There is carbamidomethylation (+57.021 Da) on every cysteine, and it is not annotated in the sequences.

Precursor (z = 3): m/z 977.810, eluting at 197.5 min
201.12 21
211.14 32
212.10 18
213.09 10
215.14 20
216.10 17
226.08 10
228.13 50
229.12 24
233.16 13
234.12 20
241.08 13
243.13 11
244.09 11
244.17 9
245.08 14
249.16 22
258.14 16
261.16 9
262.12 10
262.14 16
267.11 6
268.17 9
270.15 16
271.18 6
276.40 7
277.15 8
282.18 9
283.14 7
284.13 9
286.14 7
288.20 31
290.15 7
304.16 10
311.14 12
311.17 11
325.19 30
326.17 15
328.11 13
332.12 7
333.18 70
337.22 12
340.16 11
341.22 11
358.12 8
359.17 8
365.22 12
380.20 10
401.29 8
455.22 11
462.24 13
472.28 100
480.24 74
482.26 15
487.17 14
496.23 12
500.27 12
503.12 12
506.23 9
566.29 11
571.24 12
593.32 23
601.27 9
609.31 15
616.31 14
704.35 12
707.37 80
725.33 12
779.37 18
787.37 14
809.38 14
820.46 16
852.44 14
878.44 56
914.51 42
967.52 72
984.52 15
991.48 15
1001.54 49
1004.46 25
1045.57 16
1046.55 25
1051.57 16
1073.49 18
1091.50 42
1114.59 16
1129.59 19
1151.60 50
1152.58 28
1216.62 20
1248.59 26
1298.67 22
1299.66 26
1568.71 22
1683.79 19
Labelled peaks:
333.18	y(3)
480.24	y(4)
593.32	y(5)
707.37	y(6)
820.46	y(7)
967.52	y(8)
243.13	b(2)
500.27	b(4)
1004.46	b(8)
258.14	y(2)-H2O
462.24	y(4)-H2O
1298.67	y(11)-CH4SO
482.26	b(4)-H2O
1073.49	b(9)-H2O
215.14	a(2)
472.28	a(4)
268.17	int(GPL)
325.19	int(PLN)
341.22	int(INL)
365.22	int(PGPL)
Assignment: ELKEM(ox)LDESPGPLNFTM(ox)FINLFGEK (confidence 90%)
Mods: oxidation on M5 and oxidation on M17
Chemical formula: C132H203N29O42S2
Explained intensity: 34%
Backbone bonds with an ion: 9 of 24
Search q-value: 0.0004
Source protein: Myosin regulatory light chain, putative (G4LUD9)

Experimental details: Source species: Schistosoma mansoni. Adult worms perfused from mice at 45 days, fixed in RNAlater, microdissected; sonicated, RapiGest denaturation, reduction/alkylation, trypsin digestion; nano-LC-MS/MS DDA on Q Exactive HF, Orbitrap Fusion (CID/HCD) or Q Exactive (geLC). The sample: material: male posterior third (back end); time: adult, 45 days after mouse infection; sex: male. The protease here was trypsin.